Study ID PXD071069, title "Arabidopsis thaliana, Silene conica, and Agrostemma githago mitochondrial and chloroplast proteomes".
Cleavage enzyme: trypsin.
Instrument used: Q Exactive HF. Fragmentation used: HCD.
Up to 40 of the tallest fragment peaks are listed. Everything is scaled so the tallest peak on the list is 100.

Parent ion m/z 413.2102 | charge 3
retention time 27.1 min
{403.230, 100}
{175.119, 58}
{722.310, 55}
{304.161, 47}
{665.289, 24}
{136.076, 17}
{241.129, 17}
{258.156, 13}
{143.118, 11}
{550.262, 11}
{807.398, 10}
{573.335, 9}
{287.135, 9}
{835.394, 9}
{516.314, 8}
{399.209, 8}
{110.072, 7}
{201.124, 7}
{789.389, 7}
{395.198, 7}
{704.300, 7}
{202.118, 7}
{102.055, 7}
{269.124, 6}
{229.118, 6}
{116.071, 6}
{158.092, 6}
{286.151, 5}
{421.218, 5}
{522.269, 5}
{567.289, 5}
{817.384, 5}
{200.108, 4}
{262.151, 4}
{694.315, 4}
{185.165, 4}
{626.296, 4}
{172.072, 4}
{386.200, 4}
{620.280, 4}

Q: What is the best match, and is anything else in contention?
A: TRYEDGLVER
Confidence: almost certain

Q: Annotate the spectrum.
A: immonium E (102.055) | immonium Y (136.076) | y(1)-NH3 (158.092) | y(1) (175.119) | internal VE-CO (201.124) | y(3)(2+) (202.118) | internal VE (229.118) | b(2)-NH3 (241.129) | b(2) (258.156) | y(2)-H2O (286.151) | y(2)-NH3 (287.135) | y(2) (304.161) | y(3)-NH3 (386.200) | y(3) (403.230) | b(3) (421.218) | y(4) (516.314) | a(4) (522.269) | b(4) (550.262) | y(5) (573.335) | b(5) (665.289) | a(6) (694.315) | b(6)-H2O (704.300) | b(6) (722.310) | a(7) (807.398) | b(7)-H2O (817.384) | b(7) (835.394)

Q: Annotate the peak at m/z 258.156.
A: The peak at m/z 258.156 comes from b(2), that is, the first 2 residues (TR), charge 1+.